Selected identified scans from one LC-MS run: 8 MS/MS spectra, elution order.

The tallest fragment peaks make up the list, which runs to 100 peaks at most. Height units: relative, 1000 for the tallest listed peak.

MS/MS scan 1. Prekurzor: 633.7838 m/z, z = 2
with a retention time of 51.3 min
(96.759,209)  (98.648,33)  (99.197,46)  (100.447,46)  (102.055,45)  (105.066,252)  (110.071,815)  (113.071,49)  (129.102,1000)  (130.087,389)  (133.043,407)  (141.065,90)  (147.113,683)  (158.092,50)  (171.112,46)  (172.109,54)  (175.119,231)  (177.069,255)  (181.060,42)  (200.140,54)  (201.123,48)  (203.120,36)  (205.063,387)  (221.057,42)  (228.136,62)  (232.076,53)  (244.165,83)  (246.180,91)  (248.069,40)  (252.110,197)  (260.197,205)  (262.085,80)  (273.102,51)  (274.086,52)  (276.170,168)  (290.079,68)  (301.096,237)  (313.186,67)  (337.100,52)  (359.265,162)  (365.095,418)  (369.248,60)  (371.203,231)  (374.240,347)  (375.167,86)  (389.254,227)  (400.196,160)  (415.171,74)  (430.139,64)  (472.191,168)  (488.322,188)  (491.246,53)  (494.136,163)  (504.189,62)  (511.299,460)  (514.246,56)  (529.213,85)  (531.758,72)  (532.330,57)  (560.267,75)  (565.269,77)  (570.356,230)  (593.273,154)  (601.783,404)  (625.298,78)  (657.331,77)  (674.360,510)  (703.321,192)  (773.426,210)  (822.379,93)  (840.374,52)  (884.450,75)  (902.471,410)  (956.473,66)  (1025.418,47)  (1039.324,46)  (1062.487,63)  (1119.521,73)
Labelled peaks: y1 (147.11) | y2 (260.20) | y3 (374.24) | y4 (511.30) | y5 (674.36) | y6 (773.43) | y7 (902.47) | y8++ (531.76) | y9 (1119.52) | y9++ (560.27) | b2 (205.06) | b3 (365.10) | b4 (494.14) | b8++ (504.19) | y1-H2O (129.10) | y1-NH3 (130.09) | y5-NH3 (657.33) | b2-CH4SO (141.07) | b3-CH4SO (301.10) | b4-CH4SO (430.14) | a2 (177.07) | a3 (337.10) | parent-CH4SO++ (601.78) | int. NL-CO (200.14) | int. NL (228.14) | int. HN (252.11) | int. C(+57.02)E-CO (262.09) | int. C(+57.02)E (290.08) | int. VYH (400.20) | int. YHN (415.17) | imm E (102.06) | imm H (110.07) | imm C(cam) (133.04)
Best candidate: M(+15.99)GC(+57.02)EVYHNLK
Estimated probability: 0.99
Other candidates: -

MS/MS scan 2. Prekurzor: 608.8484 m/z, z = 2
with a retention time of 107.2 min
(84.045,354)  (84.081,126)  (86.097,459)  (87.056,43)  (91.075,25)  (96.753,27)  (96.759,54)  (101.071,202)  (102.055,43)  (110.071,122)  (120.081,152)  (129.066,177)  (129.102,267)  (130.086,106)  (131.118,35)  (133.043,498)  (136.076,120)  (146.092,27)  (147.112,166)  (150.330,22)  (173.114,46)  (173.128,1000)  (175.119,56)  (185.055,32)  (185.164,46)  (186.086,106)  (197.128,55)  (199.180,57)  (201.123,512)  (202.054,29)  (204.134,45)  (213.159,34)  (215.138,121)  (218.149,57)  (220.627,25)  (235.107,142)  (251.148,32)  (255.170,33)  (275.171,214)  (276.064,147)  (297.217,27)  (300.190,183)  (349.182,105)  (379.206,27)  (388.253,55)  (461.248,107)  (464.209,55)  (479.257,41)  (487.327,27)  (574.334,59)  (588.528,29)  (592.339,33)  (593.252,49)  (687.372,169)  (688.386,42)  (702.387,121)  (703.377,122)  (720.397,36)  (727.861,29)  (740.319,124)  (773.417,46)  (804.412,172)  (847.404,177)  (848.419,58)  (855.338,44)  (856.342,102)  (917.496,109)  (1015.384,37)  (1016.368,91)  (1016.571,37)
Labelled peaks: y1 (147.11) | y2 (204.13) | y8 (703.38) | y9 (804.41) | y10 (917.50) | y11 (1016.57) | b2 (201.12) | b3 (300.19) | y1-H2O (129.10) | y1-NH3 (130.09) | a2 (173.13) | imm K-NH3 (84.08) | imm L/I (86.10) | imm N (87.06)
Best candidate: TVVITGGNTGIGK
Estimated probability: 0.99
Other candidates: -
Likely interfering peptide: SLC(+57.02)DFEDSSR/2 at m/z 608.25, with y1 (175.12) | y3 (349.18) | y4 (464.21) | y5 (593.25) | y6 (740.32)

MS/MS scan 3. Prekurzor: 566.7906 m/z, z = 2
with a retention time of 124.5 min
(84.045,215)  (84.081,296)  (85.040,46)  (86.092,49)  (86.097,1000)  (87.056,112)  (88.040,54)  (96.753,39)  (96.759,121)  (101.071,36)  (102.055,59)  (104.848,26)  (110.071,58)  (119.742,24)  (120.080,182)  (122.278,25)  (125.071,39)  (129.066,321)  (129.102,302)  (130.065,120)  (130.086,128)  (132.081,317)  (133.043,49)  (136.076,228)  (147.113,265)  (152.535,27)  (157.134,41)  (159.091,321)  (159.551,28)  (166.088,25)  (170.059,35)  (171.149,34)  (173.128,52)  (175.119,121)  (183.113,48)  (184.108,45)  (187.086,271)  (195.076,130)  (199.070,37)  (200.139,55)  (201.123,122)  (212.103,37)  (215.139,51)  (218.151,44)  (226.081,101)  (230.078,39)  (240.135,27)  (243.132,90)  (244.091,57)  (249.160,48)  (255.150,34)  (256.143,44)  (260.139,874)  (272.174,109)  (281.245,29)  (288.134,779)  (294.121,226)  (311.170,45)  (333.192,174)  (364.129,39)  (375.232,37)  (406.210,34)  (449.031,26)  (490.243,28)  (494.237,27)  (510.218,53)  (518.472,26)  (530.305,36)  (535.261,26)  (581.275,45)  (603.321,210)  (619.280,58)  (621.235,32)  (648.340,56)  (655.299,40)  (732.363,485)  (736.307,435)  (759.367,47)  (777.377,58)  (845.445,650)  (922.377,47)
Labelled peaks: y3 (375.23) | y5 (603.32) | y6 (732.36) | y7 (845.45) | b2 (288.13) | a2 (260.14) | int. IE-CO (215.14) | int. EN-H2O (226.08) | int. IE (243.13) | int. EN (244.09) | imm E-H2O (84.05) | imm L/I (86.10) | imm N (87.06) | imm E (102.06) | imm W (159.09)
Best candidate: TWIENNSRI
Estimated probability: 0.95
Other candidates: -

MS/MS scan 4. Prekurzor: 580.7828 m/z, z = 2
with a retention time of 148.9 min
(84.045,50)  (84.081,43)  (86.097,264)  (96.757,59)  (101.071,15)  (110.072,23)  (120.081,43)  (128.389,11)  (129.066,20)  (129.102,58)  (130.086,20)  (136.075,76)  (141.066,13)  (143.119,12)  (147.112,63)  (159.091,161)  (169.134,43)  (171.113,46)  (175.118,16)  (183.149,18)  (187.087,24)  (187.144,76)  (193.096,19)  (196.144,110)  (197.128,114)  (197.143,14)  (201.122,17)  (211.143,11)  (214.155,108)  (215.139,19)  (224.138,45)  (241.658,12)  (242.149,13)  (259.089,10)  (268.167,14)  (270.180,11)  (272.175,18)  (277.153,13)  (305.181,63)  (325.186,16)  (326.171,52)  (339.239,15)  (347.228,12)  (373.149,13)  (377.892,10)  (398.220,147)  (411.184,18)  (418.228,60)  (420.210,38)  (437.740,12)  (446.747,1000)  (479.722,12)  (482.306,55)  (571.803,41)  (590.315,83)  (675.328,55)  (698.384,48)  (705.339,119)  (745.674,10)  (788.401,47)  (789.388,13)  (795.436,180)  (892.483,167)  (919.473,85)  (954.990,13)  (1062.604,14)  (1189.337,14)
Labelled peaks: y1 (147.11) | y4 (418.23) | y7 (675.33) | b3 (373.15) | y1-H2O (129.10) | y1-NH3 (130.09) | imm K-NH3 (84.08) | imm L/I (86.10) | imm W (159.09)
Best candidate: DAWLDAAPSSK
Estimated probability: 0.90
Other candidates: -
Likely interfering peptide: IGVPPSEPLPR/2 at m/z 581.33, with b2 (171.11) | y1 (175.12) | b3 (270.18) | y4 (482.31) | y6 (698.38) | y7 (795.44) | y8 (892.48)

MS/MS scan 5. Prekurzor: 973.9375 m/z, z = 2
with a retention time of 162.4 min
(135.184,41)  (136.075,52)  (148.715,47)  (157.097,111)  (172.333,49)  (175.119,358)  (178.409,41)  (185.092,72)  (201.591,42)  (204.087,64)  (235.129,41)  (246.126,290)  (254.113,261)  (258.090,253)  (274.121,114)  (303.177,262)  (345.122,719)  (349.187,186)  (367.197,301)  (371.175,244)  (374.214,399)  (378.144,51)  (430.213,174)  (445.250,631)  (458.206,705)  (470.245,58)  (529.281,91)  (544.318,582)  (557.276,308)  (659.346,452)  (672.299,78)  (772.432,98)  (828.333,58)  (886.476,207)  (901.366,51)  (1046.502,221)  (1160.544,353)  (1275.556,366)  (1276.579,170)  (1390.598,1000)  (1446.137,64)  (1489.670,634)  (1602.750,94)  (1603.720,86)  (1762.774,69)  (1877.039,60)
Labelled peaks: y1 (175.12) | y2 (303.18) | y3 (374.21) | y4 (445.25) | y5 (544.32) | y6 (659.35) | y7 (772.43) | y8 (886.48) | y9 (1046.50) | y10 (1160.54) | y11 (1275.56) | y12 (1390.60) | y13 (1489.67) | y14 (1602.75) | y15 (1762.77) | b2 (185.09) | b3 (345.12) | b4 (458.21) | b5 (557.28) | b6 (672.30) | b8 (901.37) | a2 (157.10) | a4 (430.21) | a5 (529.28) | int. C(+57.02)I-CO (246.13) | int. PC(+57.02) (258.09) | int. C(+57.02)I (274.12) | int. PC(+57.02)I (371.18) | int. PC(+57.02)IV (470.25)
Best candidate: SPC(+57.02)IVDDNC(+57.02)NIDVAAQR
Estimated probability: 0.99
Other candidates: -

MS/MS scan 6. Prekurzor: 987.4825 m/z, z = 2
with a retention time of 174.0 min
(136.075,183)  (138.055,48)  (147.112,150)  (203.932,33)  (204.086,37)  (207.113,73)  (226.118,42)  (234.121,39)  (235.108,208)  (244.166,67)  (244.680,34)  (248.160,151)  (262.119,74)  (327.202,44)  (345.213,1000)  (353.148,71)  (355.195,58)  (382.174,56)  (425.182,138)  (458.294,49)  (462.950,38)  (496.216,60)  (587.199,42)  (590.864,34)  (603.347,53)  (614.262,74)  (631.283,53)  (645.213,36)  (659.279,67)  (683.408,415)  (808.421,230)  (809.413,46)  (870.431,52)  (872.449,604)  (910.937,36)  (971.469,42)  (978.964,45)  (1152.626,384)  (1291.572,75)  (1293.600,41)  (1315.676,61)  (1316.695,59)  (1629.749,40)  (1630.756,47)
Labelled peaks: y1 (147.11) | y2 (248.16) | y3 (345.21) | y4 (458.29) | y6 (683.41) | y10 (1152.63) | y11 (1315.68) | y14++ (870.43) | b2 (235.11) | b3 (382.17) | b4 (496.22) | b5 (659.28) | b10 (1291.57) | b13 (1629.75) | y3-H2O (327.20) | a2 (207.11) | a5 (631.28) | parent-NH3++ (978.96) | int. PQ (226.12) | int. FN-CO (234.12) | int. FN (262.12) | int. PEK (355.20) | int. YFN (425.18) | imm Y (136.08) | b13 13C (1630.76)
Best candidate: AYFNYYPEKDPQIPTK
Estimated probability: 0.99
Other candidates: -

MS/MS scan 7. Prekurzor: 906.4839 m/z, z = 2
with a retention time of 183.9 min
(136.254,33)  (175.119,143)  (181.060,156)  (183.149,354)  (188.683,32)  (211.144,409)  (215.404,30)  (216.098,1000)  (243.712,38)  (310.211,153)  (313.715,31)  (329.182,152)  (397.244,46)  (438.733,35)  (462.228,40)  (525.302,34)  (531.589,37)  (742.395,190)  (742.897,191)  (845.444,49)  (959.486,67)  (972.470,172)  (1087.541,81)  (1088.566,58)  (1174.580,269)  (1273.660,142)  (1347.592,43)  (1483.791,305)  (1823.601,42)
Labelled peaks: y1 (175.12) | y7 (845.44) | y8 (959.49) | y10 (1087.54) | y11 (1174.58) | y12 (1273.66) | y14 (1483.79) | y14++ (742.40) | b2 (216.10) | b3 (329.18) | int. IP-CO (183.15) | int. IP (211.14) | int. PIV (310.21) | int. PIVS (397.24) | int. PIVSGA (525.30) | y14++ 13C (742.90)
Best candidate: SQIPIVSGANSNVQIER
Estimated probability: 0.99
Other candidates: -

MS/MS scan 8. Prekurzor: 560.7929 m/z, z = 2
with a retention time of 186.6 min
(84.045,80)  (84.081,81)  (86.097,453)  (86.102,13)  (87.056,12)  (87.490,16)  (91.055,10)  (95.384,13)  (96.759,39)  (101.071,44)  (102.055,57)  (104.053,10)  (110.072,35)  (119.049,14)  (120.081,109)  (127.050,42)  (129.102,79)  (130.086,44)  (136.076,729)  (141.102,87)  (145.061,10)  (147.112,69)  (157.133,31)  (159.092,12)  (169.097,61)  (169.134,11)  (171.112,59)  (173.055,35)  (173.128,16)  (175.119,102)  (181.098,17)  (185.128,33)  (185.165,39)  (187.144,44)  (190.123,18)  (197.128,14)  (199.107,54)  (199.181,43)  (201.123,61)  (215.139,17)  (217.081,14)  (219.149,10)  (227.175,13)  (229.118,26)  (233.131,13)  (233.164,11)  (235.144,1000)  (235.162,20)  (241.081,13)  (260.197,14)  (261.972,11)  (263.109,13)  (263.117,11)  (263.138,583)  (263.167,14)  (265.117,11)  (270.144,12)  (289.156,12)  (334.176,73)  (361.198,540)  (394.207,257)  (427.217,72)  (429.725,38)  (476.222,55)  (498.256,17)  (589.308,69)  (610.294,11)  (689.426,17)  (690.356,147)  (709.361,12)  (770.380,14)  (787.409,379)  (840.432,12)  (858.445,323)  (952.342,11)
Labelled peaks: y1 (175.12) | y2 (361.20) | y3 (476.22) | y4 (589.31) | y5 (690.36) | y6 (787.41) | y6++ (394.21) | y7 (858.45) | y7++ (429.73) | b2 (263.14) | b3 (334.18) | y6-NH3 (770.38) | y7-H2O (840.43) | a2 (235.14) | int. AP-CO (141.10) | int. AP (169.10) | int. VA (171.11) | int. PT-H2O (181.10) | int. TI-CO (187.14) | int. TI-H2O (197.13) | int. PT (199.11) | int. ID-CO (201.12) | int. TI (215.14) | int. ID (229.12) | int. APT (270.14) | int. PTID (427.22) | imm L/I (86.10) | imm Y (136.08) | imm W (159.09)
Best candidate: YVAPTIDWR
Estimated probability: 0.99
Other candidates: -

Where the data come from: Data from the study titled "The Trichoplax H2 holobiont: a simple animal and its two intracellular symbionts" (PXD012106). The sample originates from Trichoplax sp. H2. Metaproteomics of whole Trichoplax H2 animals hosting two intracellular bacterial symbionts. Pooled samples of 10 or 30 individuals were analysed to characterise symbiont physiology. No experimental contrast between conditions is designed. Recorded for this sample: material: whole animals. Proteolysis was carried out with trypsin. MS instrument: Q Exactive | fragmentation: HCD.